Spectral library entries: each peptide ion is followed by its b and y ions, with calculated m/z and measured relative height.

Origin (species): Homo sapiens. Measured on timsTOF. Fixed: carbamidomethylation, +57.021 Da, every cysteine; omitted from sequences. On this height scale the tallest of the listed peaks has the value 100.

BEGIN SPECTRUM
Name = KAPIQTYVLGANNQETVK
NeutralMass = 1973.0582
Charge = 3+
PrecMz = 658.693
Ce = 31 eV
347.229 (51) = y3
537.283 (100) = y10 2+
604.330 (66) = y5
639.382 (20) = b6
802.446 (53) = b7
832.416 (46) = y7
901.514 (36) = b8
END SPECTRUM

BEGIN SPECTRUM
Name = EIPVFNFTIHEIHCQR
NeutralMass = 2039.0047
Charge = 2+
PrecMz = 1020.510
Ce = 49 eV
586.324 (100) = b5
600.267 (65) = y4
713.351 (39) = y5
842.394 (54) = y6
979.453 (9) = y7
1061.567 (43) = b9
1193.584 (86) = y9
1340.653 (39) = y10
END SPECTRUM

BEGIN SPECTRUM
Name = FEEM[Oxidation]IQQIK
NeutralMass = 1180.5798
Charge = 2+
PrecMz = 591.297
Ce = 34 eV
277.118 (95) = b2
388.255 (100) = y3
516.314 (86) = y4
553.196 (27) = b4
629.398 (90) = y5
666.280 (62) = b5
776.433 (99) = y6
794.339 (60) = b6
905.476 (58) = y7
1034.519 (73) = y8
END SPECTRUM

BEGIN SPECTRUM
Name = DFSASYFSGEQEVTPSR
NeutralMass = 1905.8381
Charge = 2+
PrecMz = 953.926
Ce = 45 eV
263.103 (93) = b2
350.135 (79) = b3
359.204 (86) = y3
460.251 (66) = y4
508.204 (80) = b5
671.267 (57) = b6
688.362 (100) = y6
816.421 (20) = y7
818.336 (52) = b7
905.368 (13) = b8
945.464 (23) = y8
1002.485 (45) = y9
1089.517 (38) = y10
1091.432 (24) = b10
1236.585 (38) = y11
1399.649 (57) = y12
1486.681 (44) = y13
END SPECTRUM

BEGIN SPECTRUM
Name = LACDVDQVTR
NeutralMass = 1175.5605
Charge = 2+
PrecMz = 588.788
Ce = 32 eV
276.167 (13) = y2
345.159 (18) = b3
375.235 (13) = y3
460.186 (16) = b4
503.294 (25) = y4
559.254 (4) = b5
618.321 (100) = y5
674.281 (13) = b6
717.389 (57) = y6
802.340 (4) = b7
832.416 (65) = y7
901.408 (6) = b8
992.447 (55) = y8
1002.456 (2) = b9
1063.484 (27) = y9
END SPECTRUM

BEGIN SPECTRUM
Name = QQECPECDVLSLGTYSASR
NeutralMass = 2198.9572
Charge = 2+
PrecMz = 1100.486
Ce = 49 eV
262.151 (72) = y2
333.188 (70) = y3
386.167 (83) = b3
420.220 (100) = y4
546.198 (79) = b4
583.283 (35) = y5
741.353 (70) = y7
772.293 (58) = b6
854.437 (46) = y8
941.469 (81) = y9
1047.351 (41) = b8
1054.553 (73) = y10
1259.503 (83) = b10
1268.648 (40) = y12
1428.679 (71) = y13
END SPECTRUM

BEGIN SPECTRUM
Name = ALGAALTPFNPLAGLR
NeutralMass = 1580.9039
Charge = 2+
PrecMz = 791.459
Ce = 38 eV
242.150 (72) = b3
288.203 (57) = y2
313.187 (62) = b4
345.224 (45) = y3
384.224 (70) = b5
416.262 (41) = y4
497.308 (43) = b6
598.356 (75) = b7
626.398 (40) = y6
740.441 (57) = y7
842.477 (55) = b9
887.510 (60) = y8
984.562 (100) = y9
1085.610 (68) = y10
1198.694 (61) = y11
1269.731 (16) = y12
END SPECTRUM

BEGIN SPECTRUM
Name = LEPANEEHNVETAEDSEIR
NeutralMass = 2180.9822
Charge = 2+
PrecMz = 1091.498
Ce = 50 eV
504.278 (70) = y4
525.267 (39) = b5
619.305 (58) = y5
654.309 (50) = b6
783.352 (100) = b7
819.384 (84) = y7
920.411 (20) = b8
920.432 (15) = y8
END SPECTRUM

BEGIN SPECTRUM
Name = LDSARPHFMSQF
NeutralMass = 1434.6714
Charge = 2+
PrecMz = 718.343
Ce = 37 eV
294.145 (100) = y2
512.217 (61) = y4
543.289 (20) = b5
640.341 (25) = b6
659.286 (10) = y5
777.400 (33) = b7
796.345 (14) = y6
893.397 (5) = y7
924.469 (26) = b8
1055.509 (35) = b9
1142.541 (5) = b10
1207.568 (17) = y10
END SPECTRUM